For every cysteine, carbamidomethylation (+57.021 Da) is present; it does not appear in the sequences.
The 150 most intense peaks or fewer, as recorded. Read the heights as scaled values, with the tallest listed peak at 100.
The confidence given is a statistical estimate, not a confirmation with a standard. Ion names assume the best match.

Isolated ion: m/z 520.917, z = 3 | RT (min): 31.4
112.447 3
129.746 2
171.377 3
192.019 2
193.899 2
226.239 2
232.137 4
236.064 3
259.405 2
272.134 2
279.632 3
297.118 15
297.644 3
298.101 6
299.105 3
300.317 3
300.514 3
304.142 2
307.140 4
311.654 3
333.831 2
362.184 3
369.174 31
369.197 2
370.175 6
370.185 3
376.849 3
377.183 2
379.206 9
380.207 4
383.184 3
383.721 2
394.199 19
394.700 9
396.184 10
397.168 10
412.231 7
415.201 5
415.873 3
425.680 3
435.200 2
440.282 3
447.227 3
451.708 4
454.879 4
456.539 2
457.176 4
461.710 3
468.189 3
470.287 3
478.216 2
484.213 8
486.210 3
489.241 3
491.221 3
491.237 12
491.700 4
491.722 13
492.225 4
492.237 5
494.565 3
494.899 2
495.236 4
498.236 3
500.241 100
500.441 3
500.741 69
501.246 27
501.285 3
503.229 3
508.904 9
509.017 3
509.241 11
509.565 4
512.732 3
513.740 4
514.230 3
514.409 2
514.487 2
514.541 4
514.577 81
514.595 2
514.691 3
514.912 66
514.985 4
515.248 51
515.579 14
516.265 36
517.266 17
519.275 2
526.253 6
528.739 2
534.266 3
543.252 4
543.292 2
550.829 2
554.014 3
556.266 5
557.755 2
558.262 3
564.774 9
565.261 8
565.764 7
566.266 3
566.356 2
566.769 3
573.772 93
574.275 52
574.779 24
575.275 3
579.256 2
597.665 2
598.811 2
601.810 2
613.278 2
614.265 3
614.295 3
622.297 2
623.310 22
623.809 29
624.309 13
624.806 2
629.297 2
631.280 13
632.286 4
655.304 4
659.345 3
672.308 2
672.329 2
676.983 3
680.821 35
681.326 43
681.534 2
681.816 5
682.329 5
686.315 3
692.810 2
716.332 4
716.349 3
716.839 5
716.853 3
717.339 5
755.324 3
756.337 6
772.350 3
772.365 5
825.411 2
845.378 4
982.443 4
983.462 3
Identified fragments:
232.137 → y2 +GR
379.206 → y3 +F
516.265 → y4 +H
631.280 → y5 +D
394.199 → y6++ +R
451.708 → y7++ +D
500.241 → y8++ +P
573.772 → y9++ +F
623.310 → y10++ +V
415.873 → y10+++
680.821 → y11++ +D
716.349 → y12++ +A
362.184 → y3-NH3
613.278 → y5-H2O
614.265 → y5-NH3
307.140 → y5-H2O++
982.443 → y8-NH3
491.237 → y8-H2O++
491.722 → y8-NH3++
564.774 → y9-H2O++
565.261 → y9-NH3++
614.295 → y10-H2O++
672.308 → y11-NH3++
297.118 → b3-H2O
298.101 → b3-NH3
396.184 → b4-H2O
397.168 → b4-NH3
543.252 → b5-H2O
755.324 → b7-H2O
513.740 → b9-H2O++
514.230 → b9-NH3++
514.577 → parent-H2O+++
272.134 → internal DR
484.213 → internal PDRD
380.207 → y3 13C
394.700 → y6++ 13C
492.225 → y8-NH3++ 13C
500.741 → y8++ 13C
501.246 → y8++ 13C2
514.912 → parent-H2O+++ 13C
515.248 → parent-H2O+++ 13C2
515.579 → parent-H2O+++ 13C3
517.266 → y4 13C
565.764 → y9-NH3++ 13C
566.266 → y9-NH3++ 13C2
566.769 → y9-NH3++ 13C3
574.275 → y9++ 13C
574.779 → y9++ 13C2
623.809 → y10++ 13C
624.309 → y10++ 13C2
624.806 → y10++ 13C3
632.286 → y5 13C
681.326 → y11++ 13C
716.853 → y12++ 13C
Top candidate: QADVFPDRDHFGR via the M+1 peak
ID confidence: 90%
Mods: none; Calculated monoisotopic mass: 1558.7277 Da; Share of listed intensity explained: 75%; Bond coverage: 11 of 12; Order taken from the database: G12-R13

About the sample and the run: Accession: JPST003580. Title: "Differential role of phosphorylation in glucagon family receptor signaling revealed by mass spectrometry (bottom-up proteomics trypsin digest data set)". The analysed material came from Homo sapiens. FreeStyle 293-F lysates; anti-FLAG (or streptavidin) enrichment on AssayMap Bravo; reduction, alkylation, trypsin/Lys-C digest; nanoElute C18 80 min gradient on timsTOF Pro, DDA-PASEF and DIA-PASEF; Mascot search and Skyline quantification. Conditions of this sample: strain: FreeStyle 293-F; material: cells; treatment: vehicle (DMSO); time: 10 min. Digestion protease: trypsin.